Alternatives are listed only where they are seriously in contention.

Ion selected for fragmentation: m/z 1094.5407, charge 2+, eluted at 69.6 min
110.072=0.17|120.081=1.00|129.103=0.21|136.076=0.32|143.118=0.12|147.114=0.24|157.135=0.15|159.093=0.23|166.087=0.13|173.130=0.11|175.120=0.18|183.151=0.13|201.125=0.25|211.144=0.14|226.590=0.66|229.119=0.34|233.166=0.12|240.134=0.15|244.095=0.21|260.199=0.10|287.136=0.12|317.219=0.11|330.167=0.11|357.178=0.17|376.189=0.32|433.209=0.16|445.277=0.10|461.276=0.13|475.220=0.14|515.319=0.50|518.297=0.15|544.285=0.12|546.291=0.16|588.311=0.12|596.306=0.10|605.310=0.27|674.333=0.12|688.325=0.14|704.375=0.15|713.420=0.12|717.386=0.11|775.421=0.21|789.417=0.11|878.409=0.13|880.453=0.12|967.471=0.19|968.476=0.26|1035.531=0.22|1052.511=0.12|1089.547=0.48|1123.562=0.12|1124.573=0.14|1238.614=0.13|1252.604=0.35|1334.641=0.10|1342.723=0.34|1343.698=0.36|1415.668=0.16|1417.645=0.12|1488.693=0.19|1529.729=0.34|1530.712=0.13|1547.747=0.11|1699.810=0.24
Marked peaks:
| m/z | ion |
|---|---|
| 147.114 | y1 +K |
| 260.199 | y2 +L |
| 317.219 | y3 +G |
| 445.277 | y5 +GA |
| 605.310 | y6 +C[Carbamidomethyl] |
| 704.375 | y7 +V |
| 775.421 | y8 +A |
| 1089.547 | y11 +GQE |
| 1252.604 | y12 +Y |
| 1415.668 | y13 +Y |
| 1529.729 | y14 +N |
| 1699.810 | y16 +GI |
| 229.119 | b2 +LD |
| 376.189 | b3 +F |
| 546.291 | b5 +IG |
| 129.103 | y1-18 |
| 201.125 | a2 |
| 518.297 | a5 |
| 433.209 | DFIG internal |
| 120.081 | F immonium |
| 136.076 | Y immonium |
ID: LDFIGINYYGQEAVC[Carbamidomethyl]GAGLK
How sure: very high, 99%
Formula: C99H150N24O30S; Theoretical neutral mass: 2187.0670 Da; Intensity explained: 43%; Neutral mass: 2187.067 Da

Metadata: Source organism: Arabidopsis thaliana. Conditions of this sample: strain: Col-0; genotype: wild type; treatment: 15N metabolic labelling. The proteins were cleaved with trypsin. MS instrument: Orbitrap Exploris 240 | fragmentation: HCD.